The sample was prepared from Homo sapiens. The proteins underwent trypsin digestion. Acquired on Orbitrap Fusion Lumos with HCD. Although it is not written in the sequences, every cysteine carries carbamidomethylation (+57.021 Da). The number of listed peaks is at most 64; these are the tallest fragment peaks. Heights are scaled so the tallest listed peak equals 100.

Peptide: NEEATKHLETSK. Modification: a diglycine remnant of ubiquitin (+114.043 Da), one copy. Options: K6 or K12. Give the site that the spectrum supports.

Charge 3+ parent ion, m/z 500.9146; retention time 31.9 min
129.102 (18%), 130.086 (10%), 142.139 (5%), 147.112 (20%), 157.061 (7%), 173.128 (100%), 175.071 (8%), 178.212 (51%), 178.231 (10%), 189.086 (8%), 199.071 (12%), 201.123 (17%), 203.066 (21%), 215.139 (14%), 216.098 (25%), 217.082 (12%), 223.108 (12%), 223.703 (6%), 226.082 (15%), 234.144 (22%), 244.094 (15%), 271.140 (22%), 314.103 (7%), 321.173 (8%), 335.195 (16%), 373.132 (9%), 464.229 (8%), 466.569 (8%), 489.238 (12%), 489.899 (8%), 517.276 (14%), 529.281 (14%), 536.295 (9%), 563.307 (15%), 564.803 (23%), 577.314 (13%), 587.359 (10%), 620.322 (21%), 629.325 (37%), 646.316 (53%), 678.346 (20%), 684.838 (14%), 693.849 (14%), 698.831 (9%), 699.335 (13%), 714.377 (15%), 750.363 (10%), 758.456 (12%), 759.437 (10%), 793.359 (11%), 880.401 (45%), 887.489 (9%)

The modification resides on K6; written in full, NEEATK(gg)HLETSK. y1 at 147.112, y2 at 234.144 and y3 at 335.195: consistent with K6, not with K12.

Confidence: confident, 99%
Fragment annotation: y1-H2O (129.102) | y1-NH3 (130.086) | y1 (147.112) | a2 (216.098) | b2-H2O (226.082) | y2 (234.144) | b2 (244.094) | y3 (335.195) | b3 (373.132) | y4 (464.229) | y8²⁺ (529.281) | y9²⁺ (564.803) | y5 (577.314) | y10-H2O²⁺ (620.322) | y10²⁺ (629.325) | y11-H2O²⁺ (684.838) | y11²⁺ (693.849) | y6 (714.377)